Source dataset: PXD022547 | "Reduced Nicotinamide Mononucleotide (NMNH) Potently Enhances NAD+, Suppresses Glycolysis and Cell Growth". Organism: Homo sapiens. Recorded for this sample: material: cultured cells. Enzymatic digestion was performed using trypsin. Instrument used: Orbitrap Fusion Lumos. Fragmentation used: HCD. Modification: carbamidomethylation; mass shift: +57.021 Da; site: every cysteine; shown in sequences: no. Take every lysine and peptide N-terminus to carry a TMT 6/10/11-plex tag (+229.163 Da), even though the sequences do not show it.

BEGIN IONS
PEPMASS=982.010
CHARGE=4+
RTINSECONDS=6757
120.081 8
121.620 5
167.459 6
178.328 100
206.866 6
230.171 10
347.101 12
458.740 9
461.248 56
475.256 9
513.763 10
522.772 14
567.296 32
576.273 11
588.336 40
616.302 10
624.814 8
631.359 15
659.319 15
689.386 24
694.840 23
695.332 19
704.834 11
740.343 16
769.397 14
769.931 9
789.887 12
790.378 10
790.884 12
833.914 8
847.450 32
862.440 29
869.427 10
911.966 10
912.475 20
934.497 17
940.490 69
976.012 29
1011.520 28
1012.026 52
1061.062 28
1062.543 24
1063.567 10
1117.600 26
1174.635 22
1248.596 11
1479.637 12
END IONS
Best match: NMITGTSQADCAVLIVAAGVGEFEAGISKN[Deamidated]GQTR (0.98)
Molecular formula: C161[13C]8H280N44[15N]2O56S2 | Calculated mass: 3924.0127 Da | Intensity explained: 60% | Backbone bonds with an ion: 18 of 33 | Precursor neutral mass: 3924.011 Da | Stretches of unproven order: N1-M2, G5-T6, A9-D10, C11-L14, G21-E22, F23-E24, A25-K29, G31-R34
Identified fragments: imm(F) = 120.08, intact tag = 230.17, int ADC = 347.10, y4 = 461.25, b2 = 475.26, y5 = 576.27, b3 = 588.34, y10²⁺ = 631.36, b4 = 689.39, y12²⁺ = 769.40, b6 = 847.45, y14²⁺ = 862.44, y15²⁺ = 911.97, y15²⁺ M+1 = 912.48, b7 = 934.50, y16²⁺ = 940.49, y17²⁺ = 976.01, y18²⁺ = 1011.52, y18²⁺ M+1 = 1012.03, y19²⁺ = 1061.06, b8 = 1062.54, y20²⁺ = 1117.60, b10 = 1248.60